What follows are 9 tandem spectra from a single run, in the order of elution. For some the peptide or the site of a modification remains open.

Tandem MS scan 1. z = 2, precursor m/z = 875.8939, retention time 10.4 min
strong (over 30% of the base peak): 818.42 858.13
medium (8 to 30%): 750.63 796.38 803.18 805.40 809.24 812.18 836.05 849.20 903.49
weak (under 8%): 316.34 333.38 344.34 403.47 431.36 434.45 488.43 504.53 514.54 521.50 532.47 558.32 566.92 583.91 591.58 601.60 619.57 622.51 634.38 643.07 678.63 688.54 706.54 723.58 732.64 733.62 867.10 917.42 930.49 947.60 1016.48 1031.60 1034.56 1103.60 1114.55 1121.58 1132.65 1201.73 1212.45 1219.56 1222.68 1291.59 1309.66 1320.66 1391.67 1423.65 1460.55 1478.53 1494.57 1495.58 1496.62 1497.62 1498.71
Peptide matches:
1. [TMT6plex]-NSTSSQS[Phospho]QTSTASR 0.98
Chemical formula: C61[13C]4H113N21[15N]O32P | From protein: Pre-mRNA 3'-end-processing factor FIP1 (FIP1L1, Q6UN15)
Explained peaks: y3 (333.38), y4 (434.45), y5 (521.50), y6 (622.51), y7 (750.63), y10 2+ (566.92), y11 (1219.56), b1 (344.34), b2 (431.36), b3 (532.47), b4 (619.57), b5 (706.54), y9-H3PO4 (947.60), y10-H3PO4 (1034.56), y11-H3PO4 (1121.58), y12-H3PO4 (1222.68), y13-H3PO4 (1309.66), b3-H2O (514.54), b5-H2O (688.54), b7-H3PO4 (903.49), b8-H3PO4 (1031.60), a2 (403.47), prec-H2O 2+ (867.10)

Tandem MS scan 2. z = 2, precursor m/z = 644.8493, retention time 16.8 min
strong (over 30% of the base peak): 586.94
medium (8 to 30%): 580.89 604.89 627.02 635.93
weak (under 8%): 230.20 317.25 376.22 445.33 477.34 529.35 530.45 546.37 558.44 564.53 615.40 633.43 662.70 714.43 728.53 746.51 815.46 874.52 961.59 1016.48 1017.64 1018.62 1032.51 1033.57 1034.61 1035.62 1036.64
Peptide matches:
1. [TMT6plex]-SQLS[Phospho]STK[TMT6plex] 0.80
2. [TMT6plex]-SQLSS[Phospho]TK[TMT6plex] 0.15
The fragments leave the site open.
Explained peaks (top candidate): y1 (376.22), y2 (477.34), y3 (564.53), b1 (317.25), b2 (445.33), b3 (558.44), y3-H2O (546.37), y4-H3PO4 (633.43), y5-H3PO4 (746.51), y6-H3PO4 (874.52), b5-H3PO4 (714.43), b6-H3PO4 (815.46), a3 (530.45), prec-H2O 2+ (635.93)

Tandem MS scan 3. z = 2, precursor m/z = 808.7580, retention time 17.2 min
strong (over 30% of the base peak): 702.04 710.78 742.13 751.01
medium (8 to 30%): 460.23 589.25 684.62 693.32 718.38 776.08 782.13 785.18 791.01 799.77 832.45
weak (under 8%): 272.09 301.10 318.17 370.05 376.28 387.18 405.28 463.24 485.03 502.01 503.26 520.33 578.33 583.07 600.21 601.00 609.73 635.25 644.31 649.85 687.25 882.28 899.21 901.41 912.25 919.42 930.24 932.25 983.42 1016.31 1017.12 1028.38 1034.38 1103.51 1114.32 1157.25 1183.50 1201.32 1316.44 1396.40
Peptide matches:
1. [TMT6plex]-TEEENSDS[Phospho]DS[Phospho]D 0.95
Chemical formula: C52[13C]4H88N13[15N]O37P2 | From protein: CKLF-like MARVEL transmembrane domain-containing protein 3 (CMTM3, Q96MX0)
Explained peaks: y2 (301.10), y4 (583.07), y6 (785.18), y7 (899.21), y9 (1157.25), b2 (460.23), b3 (589.25), b4 (718.38), b5 (832.45), b6 (919.42), b7 (1034.38), b8 (1201.32), b9 (1316.44), y3-H3PO4 (318.17), y4-H3PO4 (485.03), y5-H3PO4 (600.21), y6-H3PO4 (687.25), y7-NH3 (882.28), y8-H3PO4 (930.24), b6-H2O (901.41), b8-H3PO4 (1103.51), prec-H2O 2+ (799.77)

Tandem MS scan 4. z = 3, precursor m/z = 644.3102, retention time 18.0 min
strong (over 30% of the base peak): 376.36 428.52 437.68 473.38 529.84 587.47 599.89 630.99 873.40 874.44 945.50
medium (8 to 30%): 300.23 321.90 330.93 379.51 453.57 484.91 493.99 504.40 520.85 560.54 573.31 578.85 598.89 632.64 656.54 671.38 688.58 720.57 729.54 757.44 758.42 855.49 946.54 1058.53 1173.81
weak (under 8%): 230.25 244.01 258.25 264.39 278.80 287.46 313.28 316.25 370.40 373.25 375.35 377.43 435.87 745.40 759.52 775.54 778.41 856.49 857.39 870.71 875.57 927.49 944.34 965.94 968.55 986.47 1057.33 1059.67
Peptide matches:
1. [TMT6plex]-SDQQGEALDSS[Phospho]QK[TMT6plex] 0.98
Chemical formula: C70[13C]8H130N19[15N]2O33P | From protein: Leucine-rich repeat flightless-interacting protein 1 (LRRFIP1, Q32MZ4)
Explained peaks: y1 (376.36), y2 (504.40), y3 (671.38), y4 (758.42), y5 (873.40), y6 (986.47), y6 2+ (493.99), b5 (745.40), b5 2+ (373.25), b6 (874.44), b6 2+ (437.68), b7 (945.50), b7 2+ (473.38), b8 (1058.53), b9 2+ (587.47), b10 2+ (630.99), b12 2+ (778.41), y3-H3PO4 2+ (287.46), y4-H3PO4 2+ (330.93), y5-H3PO4 (775.54), y5-H2O (855.49), y6-H2O 2+ (484.91), b12-H3PO4 2+ (729.54), y3-H3PO4 or y9-H3PO4 2+ (573.31), y1 isotope (377.43), y4 isotope (759.52), b6 isotope (875.57), b7 isotope (946.54), b8 isotope (1059.67)

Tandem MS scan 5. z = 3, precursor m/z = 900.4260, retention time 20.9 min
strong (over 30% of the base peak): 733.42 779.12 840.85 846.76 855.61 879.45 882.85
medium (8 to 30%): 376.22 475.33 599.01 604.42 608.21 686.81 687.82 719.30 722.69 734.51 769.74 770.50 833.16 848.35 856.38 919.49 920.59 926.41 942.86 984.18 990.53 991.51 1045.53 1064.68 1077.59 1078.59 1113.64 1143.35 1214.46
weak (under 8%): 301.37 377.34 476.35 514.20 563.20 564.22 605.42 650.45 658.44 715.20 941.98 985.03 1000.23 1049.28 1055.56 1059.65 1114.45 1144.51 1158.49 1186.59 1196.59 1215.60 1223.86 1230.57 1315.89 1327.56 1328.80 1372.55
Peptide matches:
1. [TMT6plex]-VM[Oxidation]SSS[Phospho]NPDLAGTHSAADEEVK[TMT6plex] 0.75
2. [TMT6plex]-VM[Oxidation]SS[Phospho]SNPDLAGTHSAADEEVK[TMT6plex] 0.20
3. [TMT6plex]-VM[Oxidation]S[Phospho]SSNPDLAGTHSAADEEVK[TMT6plex] 0.05
The fragments leave the site open.
From protein: Dedicator of cytokinesis protein 8 (DOCK8, Q8NF50)
Explained peaks (top candidate): y1 (376.22), y2 (475.33), y3 (604.42), y4 (733.42), y5 (848.35), y6 (919.49), y7 (990.53), y8 (1077.59), y10 2+ (658.44), y11 (1372.55), y11 2+ (686.81), y12 2+ (722.69), y13 2+ (779.12), y16 2+ (941.98), b4 (650.45), b8 (1143.35), b10 (1327.56), b14 2+ (855.61), b16 2+ (926.41), b17 2+ (984.18), y9-H2O (1196.59), b5-H3PO4 (719.30), b8-H3PO4 (1045.53), b9-H3PO4 (1158.49), b20-H3PO4 2+ (1113.64), a1 (301.37), b14-H2O 2+ or b14-NH3 2+ (846.76), y1 isotope (377.34), y3 isotope (605.42), y4 isotope (734.51), y6 isotope (920.59), y7 isotope (991.51), y8 isotope (1078.59), b8 isotope (1144.51)

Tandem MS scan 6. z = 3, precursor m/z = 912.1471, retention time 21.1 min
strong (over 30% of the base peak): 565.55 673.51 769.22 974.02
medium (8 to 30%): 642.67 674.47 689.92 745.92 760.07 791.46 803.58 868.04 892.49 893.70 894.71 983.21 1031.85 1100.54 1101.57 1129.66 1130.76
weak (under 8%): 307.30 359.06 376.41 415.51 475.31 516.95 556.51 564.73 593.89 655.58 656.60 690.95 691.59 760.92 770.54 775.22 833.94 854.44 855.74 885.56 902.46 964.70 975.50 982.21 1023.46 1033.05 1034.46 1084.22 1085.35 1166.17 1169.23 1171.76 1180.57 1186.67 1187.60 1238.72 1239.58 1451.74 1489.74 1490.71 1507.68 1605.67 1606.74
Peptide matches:
1. [TMT6plex]-K[TMT6plex]ELQGDGPPSS[Phospho]PTNDPTVK[TMT6plex] 0.90
2. [TMT6plex]-K[TMT6plex]ELQGDGPPS[Phospho]SPTNDPTVK[TMT6plex] 0.05
The fragments leave the site open.
Chemical formula: C107[13C]12H196N26[15N]3O41P | From protein: Chromodomain-helicase-DNA-binding protein 3 (CHD3, Q12873)
Explained peaks (top candidate): y1 (376.41), y2 (475.31), y4 (673.51), y6 (902.46), y8 (1100.54), y11 (1451.74), y12 2+ (775.22), y13 (1605.67), y13 2+ (803.58), b6 (1129.66), b6 2+ (565.55), b7 (1186.67), b7 2+ (593.89), b8 2+ (642.67), b14 2+ (974.02), b15 2+ (1031.85), y5-H2O (770.54), y6-NH3 (885.56), y13-H3PO4 (1507.68), b11-H3PO4 2+ (769.22), b13-H3PO4 2+ (868.04), y4 isotope (674.47), y8 isotope (1101.57), b7 isotope (1187.60), y13 isotope (1606.74)

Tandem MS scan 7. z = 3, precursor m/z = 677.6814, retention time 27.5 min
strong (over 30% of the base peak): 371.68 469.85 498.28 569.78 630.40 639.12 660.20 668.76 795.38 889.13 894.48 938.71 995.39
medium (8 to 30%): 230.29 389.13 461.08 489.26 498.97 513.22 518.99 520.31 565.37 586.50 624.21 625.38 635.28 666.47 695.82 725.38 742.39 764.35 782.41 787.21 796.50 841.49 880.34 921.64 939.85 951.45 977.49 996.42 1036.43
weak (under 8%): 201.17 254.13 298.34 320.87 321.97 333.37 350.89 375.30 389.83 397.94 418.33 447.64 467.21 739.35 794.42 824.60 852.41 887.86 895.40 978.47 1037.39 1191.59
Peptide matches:
1. [TMT6plex]-MGFTEVTPVTGAS[Phospho]LRR 0.90
2. [TMT6plex]-MGFTEVTPVT[Phospho]GASLRR 0.05
The fragments leave the site open.
Chemical formula: C82[13C]4H145N23[15N]O28PS | From protein: Double-stranded RNA-specific adenosine deaminase (ADAR, P55265)
Explained peaks (top candidate): y6 (739.35), y9 (1036.43), y9 2+ (518.99), b2 (418.33), b3 (565.37), b5 (795.38), b6 (894.48), b7 (995.39), b7 2+ (498.28), b9 (1191.59), b13 2+ (794.42), y4-H3PO4 (513.22), y7-H3PO4 (742.39), y7-H3PO4 2+ (371.68), y8-H3PO4 (841.49), y10-H3PO4 2+ (520.31), y15-H3PO4 2+ (787.21), b7-H2O (977.49), b15-H3PO4 2+ (880.34), a1 (333.37), y9-H3PO4 2+ or y8 2+ (469.85), y10 2+ or y11-H3PO4 2+ (569.78), b4 or b11-H2O 2+ (666.47), b5 isotope (796.50), b6 isotope (895.40), b7-H2O isotope (978.47), b7 isotope (996.42), y9 isotope (1037.39)

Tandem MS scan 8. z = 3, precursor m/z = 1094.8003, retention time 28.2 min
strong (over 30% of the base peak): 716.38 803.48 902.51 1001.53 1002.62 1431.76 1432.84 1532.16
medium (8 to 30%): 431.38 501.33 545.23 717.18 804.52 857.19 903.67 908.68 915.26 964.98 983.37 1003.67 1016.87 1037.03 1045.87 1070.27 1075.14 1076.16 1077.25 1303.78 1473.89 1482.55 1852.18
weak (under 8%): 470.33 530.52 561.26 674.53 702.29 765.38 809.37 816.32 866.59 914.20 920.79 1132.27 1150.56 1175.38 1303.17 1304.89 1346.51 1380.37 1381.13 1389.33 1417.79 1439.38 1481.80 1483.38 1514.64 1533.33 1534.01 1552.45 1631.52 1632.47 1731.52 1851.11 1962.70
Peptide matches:
1. [TMT6plex]-ESDLEVVSSQQPTTNC[Carbamidomethyl]QS[Phospho]SC[Carbamidomethyl]TEGEVTT 0.25
2. [TMT6plex]-ESDLEVVSSQQPTTNC[Carbamidomethyl]QSS[Phospho]C[Carbamidomethyl]TEGEVTT 0.15
3. [TMT6plex]-ESDLEVVSSQQPT[Phospho]TNC[Carbamidomethyl]QSSC[Carbamidomethyl]TEGEVTT 0.15
4. [TMT6plex]-ESDLEVVSSQQPTTNC[Carbamidomethyl]QSSC[Carbamidomethyl]T[Phospho]EGEVTT 0.15
5. other 0.30
The fragments leave the site open.
Explained peaks (top candidate): y9 (983.37), y13 (1552.45), b3 (561.26), b4 (674.53), b5 (803.48), b6 (902.51), b7 (1001.53), b7 2+ (501.33), b10 (1303.78), b11 (1431.76), b11 2+ (716.38), b22 2+ (1389.33), b23 2+ (1417.79), y17-NH3 (1962.70), b14-H2O 2+ (857.19), b15-H2O 2+ (914.20), b24 2+ or b25-H3PO4 2+ (1482.55), b5 isotope (804.52), b6 isotope (903.67), b7 isotope (1002.62), b10 isotope (1304.89), b11 isotope (1432.84)

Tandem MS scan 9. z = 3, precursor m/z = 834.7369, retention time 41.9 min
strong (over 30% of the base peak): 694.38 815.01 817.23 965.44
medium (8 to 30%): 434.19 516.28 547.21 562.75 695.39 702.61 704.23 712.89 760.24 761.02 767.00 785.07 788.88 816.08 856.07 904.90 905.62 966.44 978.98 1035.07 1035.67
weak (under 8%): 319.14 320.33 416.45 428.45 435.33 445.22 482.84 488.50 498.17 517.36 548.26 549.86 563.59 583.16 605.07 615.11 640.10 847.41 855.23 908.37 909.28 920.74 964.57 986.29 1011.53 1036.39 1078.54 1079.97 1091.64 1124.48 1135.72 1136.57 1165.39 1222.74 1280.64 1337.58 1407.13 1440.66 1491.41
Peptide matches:
1. [TMT6plex]-SQAPLES[Phospho]SLDSLGDVFLDSGR 0.60
2. [TMT6plex]-SQAPLESS[Phospho]LDSLGDVFLDSGR 0.40
The fragments leave the site open.
From protein: Nuclear mitotic apparatus protein 1 (NUMA1, Q14980)
Explained peaks (top candidate): y3 (319.14), y4 (434.19), y5 (547.21), y6 (694.38), y8 (908.37), y9 (965.44), y10 (1078.54), y11 2+ (583.16), y12 (1280.64), b2 (445.22), b3 (516.28), b10 (1337.58), b11 2+ (712.89), b15 2+ (904.90), b17 2+ (1035.07), b3-H2O (498.17), b8-H3PO4 (1011.53), b9-H3PO4 2+ (562.75), b13-H2O 2+ (788.88), b15-H3PO4 2+ (856.07), b17-H3PO4 2+ (986.29), y4 isotope (435.33), b3 isotope (517.36), y5 isotope (548.26), y6 isotope (695.39), y9 isotope (966.44)

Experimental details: The biological material was derived from Homo sapiens. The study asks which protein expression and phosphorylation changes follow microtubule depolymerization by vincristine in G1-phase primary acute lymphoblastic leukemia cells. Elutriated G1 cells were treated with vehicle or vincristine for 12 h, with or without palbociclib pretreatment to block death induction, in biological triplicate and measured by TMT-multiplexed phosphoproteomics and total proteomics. The sample: strain: ALL-5 primary acute lymphoblastic leukemia cells; material: cells (G1 phase, elutriated); health: acute lymphoblastic leukemia; medium: Iscove's Modified Dulbecco's Medium with supplements; extract: phosphopeptide enriched (TiO2 and Fe-NTA). Enzymatic digestion was performed using trypsin. Mass spectrometer: Orbitrap Fusion Lumos. Low-resolution MS/MS; allow 0.5 m/z on fragment masses.